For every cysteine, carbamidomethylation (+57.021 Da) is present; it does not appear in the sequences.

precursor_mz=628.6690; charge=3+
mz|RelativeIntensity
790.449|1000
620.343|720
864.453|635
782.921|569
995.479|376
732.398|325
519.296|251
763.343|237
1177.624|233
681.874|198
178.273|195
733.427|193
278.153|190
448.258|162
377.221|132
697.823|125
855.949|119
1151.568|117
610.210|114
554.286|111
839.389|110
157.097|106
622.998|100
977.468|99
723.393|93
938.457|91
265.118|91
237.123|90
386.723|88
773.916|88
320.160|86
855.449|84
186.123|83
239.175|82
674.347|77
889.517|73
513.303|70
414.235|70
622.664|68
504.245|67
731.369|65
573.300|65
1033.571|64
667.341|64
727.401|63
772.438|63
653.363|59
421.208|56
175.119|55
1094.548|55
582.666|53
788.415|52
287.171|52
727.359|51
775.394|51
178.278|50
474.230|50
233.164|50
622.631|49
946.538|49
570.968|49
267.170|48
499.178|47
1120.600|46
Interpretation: GVYTTGKGSSGVGLTAAVMK
Estimated confidence: 99%
PTMs: none; Elemental formula: C81H138N22O27S; Share of listed intensity explained: 78%; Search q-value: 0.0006; Organism: Saccharomyces cerevisiae; Observed mass: 1882.985 Da; Stretches of unproven order: G1-V2, M19-K20
Assignments: 278.15 y2 | 377.22 y3 | 448.26 y4 | 519.30 y5 | 620.34 y6 | 733.43 y7 | 790.45 y8 | 889.52 y9 | 946.54 y10 | 1033.57 y11 | 1120.60 y12 | 1177.62 y13 | 653.36 y14 2+ | 681.87 y15 2+ | 732.40 y16 2+ | 782.92 y17 2+ | 864.45 y18 2+ | 157.10 b2 | 320.16 b3 | 421.21 b4 | 938.46 b10 | 995.48 b11 | 1094.55 b12 | 1151.57 b13 | 772.44 y8-H2O | 386.72 y8-H2O 2+ | 723.39 y16-H2O 2+ | 773.92 y17-H2O 2+ | 855.45 y18-H2O 2+ | 504.25 b5-H2O | 977.47 b11-H2O | 674.35 b15-H2O 2+ | 622.66 p-H2O 3+ | 623.00 p-NH3 3+ | 186.12 internal GK | 237.12 internal YT-CO | 265.12 internal YT | 287.17 internal TGK | 855.95 y18-H2O 2+ iso1

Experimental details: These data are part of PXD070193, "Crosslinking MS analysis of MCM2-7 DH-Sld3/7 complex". The origin of the sample is Saccharomyces cerevisiae. The sample: run type: fraction series; material: purified MCM2-7 double hexamer-Sld3/Sld7 protein complex; treatment: BS3 crosslinking; dose: 5 mM BS3; extract: tryptic peptides, size exclusion enriched crosslinked peptides; fraction: SEC fraction 9. The sample was digested using trypsin. MS used: Orbitrap Fusion Lumos.